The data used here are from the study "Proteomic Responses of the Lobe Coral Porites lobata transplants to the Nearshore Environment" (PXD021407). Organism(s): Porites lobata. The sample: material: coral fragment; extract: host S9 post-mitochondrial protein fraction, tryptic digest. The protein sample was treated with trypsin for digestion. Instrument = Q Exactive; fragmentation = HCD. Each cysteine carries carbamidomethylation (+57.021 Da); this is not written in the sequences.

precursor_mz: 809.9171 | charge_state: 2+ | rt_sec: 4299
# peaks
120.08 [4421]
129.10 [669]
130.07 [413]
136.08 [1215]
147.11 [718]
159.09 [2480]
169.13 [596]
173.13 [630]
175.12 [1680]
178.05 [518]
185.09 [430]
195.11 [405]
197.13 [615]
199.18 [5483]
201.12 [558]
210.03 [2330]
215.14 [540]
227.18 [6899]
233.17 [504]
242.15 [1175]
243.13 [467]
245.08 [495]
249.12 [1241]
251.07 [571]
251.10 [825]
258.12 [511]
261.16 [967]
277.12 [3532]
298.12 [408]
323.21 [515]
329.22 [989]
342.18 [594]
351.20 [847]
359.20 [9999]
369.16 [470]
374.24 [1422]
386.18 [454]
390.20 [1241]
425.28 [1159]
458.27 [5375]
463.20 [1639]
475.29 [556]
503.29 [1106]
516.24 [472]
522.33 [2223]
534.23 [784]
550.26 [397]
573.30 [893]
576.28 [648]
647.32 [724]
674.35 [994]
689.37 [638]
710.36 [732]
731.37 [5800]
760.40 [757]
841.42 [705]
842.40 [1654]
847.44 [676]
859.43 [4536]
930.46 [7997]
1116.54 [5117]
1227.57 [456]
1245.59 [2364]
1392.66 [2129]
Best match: LLFEWAQGTDVPSR, 99%
Modified residues: none
Monoisotopic mass: 1617.8151 Da
Precursor neutral mass: 1617.820 Da
Peptide ends: one end was not made by the enzyme
Stretches of unproven order: P12-S13
Marked peaks:
120.08 immonium F
159.09 immonium W
169.13 int. VP-CO
175.12 y(1)
185.09 int. PS
197.13 int. VP
199.18 a(2)
227.18 b(2)
233.17 int. LF-CO
249.12 int. FE-CO
258.12 int. WA
261.16 int. LF
277.12 int. FE
342.18 y(3)-NH3
359.20 y(3)
374.24 b(3)
386.18 int. WAQ
390.20 int. LFE
458.27 y(4)
463.20 int. FEW
475.29 a(4)
503.29 b(4)
534.23 int. FEWA
550.26 y(10)-NH3++
573.30 y(5)
576.28 int. LFEW
674.35 y(6)
689.37 b(5)
731.37 y(7)
760.40 b(6)
841.42 y(8)-H2O
842.40 y(8)-NH3
859.43 y(8)
930.46 y(9)
1116.54 y(10)
1227.57 y(11)-H2O
1245.59 y(11)
1392.66 y(12)